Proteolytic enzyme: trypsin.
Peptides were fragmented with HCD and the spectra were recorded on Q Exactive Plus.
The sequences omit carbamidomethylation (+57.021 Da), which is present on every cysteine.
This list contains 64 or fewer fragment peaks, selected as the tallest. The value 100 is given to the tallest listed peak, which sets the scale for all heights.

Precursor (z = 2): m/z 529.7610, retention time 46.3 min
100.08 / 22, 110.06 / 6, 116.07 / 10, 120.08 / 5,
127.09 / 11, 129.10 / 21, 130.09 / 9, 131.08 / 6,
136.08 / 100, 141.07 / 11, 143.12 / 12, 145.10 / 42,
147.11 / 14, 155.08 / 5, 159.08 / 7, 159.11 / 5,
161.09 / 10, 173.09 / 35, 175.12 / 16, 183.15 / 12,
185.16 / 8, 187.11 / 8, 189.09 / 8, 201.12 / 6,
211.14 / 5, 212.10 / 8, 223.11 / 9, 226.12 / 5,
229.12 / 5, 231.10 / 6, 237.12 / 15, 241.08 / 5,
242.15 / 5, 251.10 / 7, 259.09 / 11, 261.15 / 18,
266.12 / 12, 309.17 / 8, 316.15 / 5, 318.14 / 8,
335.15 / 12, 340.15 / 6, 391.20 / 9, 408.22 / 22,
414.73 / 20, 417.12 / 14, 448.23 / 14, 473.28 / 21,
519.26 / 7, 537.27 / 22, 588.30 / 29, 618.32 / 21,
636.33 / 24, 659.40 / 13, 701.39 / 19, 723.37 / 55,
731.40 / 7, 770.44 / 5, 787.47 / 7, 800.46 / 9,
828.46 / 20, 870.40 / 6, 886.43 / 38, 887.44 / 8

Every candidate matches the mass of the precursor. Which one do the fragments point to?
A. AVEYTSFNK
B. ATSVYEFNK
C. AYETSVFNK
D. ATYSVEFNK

D
Totals of matched b and y ions: 3 for A, 6 for B, 3 for C and 8 for D.

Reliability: 0.99
Fragment assignments:
| m/z | ion |
|---|---|
| 120.08 | imm. F |
| 129.10 | y1-H2O |
| 130.09 | y1-NH3 |
| 136.08 | imm. Y |
| 145.10 | a2 |
| 147.11 | y1 |
| 155.08 | b2-H2O |
| 159.11 | internal SV-CO |
| 173.09 | b2 |
| 187.11 | internal SV |
| 201.12 | internal VE-CO |
| 223.11 | internal YS-CO |
| 229.12 | internal VE |
| 251.10 | internal YS |
| 261.15 | y2 |
| 316.15 | internal SVE |
| 318.14 | b3-H2O |
| 391.20 | y3-NH3 |
| 408.22 | y3 |
| 519.26 | y4-H2O |
| 537.27 | y4 |
| 618.32 | y5-H2O |
| 636.33 | y5 |
| 723.37 | y6 |
| 886.43 | y7 |